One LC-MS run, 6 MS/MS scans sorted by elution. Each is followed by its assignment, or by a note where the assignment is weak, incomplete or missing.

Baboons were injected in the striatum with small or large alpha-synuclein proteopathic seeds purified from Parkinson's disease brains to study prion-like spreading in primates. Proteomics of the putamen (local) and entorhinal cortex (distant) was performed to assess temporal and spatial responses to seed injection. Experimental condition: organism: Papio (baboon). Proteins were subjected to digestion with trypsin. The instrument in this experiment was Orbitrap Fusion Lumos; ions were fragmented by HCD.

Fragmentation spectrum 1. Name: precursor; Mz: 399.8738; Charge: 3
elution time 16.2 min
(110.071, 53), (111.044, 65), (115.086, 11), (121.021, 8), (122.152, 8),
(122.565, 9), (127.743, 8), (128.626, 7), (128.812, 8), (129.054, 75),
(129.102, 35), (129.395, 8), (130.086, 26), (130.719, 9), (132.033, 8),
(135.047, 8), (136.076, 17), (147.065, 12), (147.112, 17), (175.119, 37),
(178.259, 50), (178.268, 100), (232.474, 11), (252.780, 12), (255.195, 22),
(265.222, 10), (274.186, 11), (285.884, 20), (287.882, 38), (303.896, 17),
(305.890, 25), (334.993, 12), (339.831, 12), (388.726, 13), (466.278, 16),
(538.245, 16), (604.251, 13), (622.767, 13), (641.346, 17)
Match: not identified

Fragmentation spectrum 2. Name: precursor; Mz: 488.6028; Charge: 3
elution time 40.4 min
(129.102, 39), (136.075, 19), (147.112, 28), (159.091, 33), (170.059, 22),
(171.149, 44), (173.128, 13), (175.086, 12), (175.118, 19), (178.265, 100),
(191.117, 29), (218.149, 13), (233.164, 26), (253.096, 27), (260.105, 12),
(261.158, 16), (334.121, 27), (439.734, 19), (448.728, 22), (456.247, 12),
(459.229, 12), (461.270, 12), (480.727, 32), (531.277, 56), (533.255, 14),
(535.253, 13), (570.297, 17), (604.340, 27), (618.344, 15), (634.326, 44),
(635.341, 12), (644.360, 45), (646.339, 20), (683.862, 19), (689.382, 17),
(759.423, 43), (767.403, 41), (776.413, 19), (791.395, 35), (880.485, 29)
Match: no reliable match

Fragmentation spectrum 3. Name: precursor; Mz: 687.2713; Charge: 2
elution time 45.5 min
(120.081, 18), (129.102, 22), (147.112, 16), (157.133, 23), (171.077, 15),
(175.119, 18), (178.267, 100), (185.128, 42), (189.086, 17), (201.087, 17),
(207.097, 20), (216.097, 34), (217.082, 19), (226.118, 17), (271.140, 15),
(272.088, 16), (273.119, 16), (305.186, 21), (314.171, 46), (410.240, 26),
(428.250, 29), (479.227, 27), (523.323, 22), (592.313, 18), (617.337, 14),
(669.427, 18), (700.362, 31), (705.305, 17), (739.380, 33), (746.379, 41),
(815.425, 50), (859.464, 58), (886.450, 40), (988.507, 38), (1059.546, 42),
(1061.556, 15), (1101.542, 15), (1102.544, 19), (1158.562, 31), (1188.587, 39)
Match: none found

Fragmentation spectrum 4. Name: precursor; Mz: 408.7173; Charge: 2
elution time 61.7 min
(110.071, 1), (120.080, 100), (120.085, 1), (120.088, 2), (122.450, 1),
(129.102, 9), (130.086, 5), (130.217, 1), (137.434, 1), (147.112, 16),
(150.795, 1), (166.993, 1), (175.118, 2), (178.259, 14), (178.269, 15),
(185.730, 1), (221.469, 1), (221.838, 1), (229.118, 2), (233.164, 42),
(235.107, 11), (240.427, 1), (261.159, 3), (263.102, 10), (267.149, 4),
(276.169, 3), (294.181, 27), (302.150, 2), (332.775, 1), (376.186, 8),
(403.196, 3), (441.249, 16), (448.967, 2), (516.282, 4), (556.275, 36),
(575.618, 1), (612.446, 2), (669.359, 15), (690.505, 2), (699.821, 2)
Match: no confident match

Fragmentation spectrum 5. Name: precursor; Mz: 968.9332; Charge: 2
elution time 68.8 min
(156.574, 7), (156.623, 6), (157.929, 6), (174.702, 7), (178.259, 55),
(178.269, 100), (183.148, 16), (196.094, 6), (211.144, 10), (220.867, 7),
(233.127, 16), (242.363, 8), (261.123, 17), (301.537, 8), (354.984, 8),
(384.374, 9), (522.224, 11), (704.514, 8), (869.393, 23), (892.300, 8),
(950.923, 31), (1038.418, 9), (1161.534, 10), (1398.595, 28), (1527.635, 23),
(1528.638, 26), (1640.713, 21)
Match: no reliable match

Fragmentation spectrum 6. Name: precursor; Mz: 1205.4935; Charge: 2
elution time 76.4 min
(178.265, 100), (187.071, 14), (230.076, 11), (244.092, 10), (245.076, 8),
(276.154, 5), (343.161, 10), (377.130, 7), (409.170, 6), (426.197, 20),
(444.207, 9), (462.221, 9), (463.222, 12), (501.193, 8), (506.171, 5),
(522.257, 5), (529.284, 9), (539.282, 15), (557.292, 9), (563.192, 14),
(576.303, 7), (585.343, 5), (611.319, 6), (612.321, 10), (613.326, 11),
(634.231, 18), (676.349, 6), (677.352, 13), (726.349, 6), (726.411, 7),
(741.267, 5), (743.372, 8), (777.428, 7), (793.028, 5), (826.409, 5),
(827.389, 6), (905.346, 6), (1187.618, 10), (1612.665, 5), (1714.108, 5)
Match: none found